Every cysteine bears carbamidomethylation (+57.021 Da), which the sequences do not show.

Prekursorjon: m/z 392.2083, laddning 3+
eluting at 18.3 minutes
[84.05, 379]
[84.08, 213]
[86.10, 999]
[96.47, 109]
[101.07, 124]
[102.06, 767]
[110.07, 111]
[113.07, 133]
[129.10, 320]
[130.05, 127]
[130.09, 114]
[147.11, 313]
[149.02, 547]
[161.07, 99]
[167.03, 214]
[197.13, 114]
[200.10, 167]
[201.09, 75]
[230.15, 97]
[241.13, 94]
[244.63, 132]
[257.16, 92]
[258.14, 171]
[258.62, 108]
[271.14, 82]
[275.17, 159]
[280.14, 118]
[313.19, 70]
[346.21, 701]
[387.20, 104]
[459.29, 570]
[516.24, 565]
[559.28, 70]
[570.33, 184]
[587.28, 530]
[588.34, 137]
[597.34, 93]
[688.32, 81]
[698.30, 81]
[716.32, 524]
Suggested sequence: TREEAEIAQK (99%)
Formula: C48H83N15O19
Precursor mass error: +3.5 ppm
Share of listed intensity explained: 81%
Cleavages seen: 7 of 9
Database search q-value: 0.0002
Protein match: RNA binding protein (WBGene00281654, A0A2A6BIL2)
Protein positions: 176-185
Measured neutral mass: 1173.603 Da
Peak labels:
mz,ion
86.10,L/I immonium
102.06,E immonium
346.21,y(3)
459.29,y(4)
516.24,b(4)
587.28,b(5)
716.32,b(6)
84.05,E-18 immonium
129.10,y(1)-18
147.11,y(1)
84.08,K-17 immonium
570.33,y(5)-18
258.14,y(2)-17
200.10,internal AQ
275.17,y(2)
588.34,y(5)
101.07,Q immonium
130.09,y(1)-17
258.62,b(4)(2+)
387.20,b(3)
230.15,y(4)(2+)
241.13,b(2)-17
257.16,y(2)-18
698.30,b(6)-18
688.32,a(6)
201.09,internal EA
559.28,a(5)
313.19,internal IAQ

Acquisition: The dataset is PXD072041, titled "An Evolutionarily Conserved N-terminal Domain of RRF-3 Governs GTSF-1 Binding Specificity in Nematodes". Species listed for the study: Caenorhabditis briggsae and Pristionchus pacificus. The sample: material: whole animals (gravid adults); genotype: wild type; treatment: IgG control (rabbit IgG); time: adult; extract: immunoprecipitation. Proteins were proteolysed with trypsin. The instrument was Q Exactive Plus, and the fragmentation method was HCD.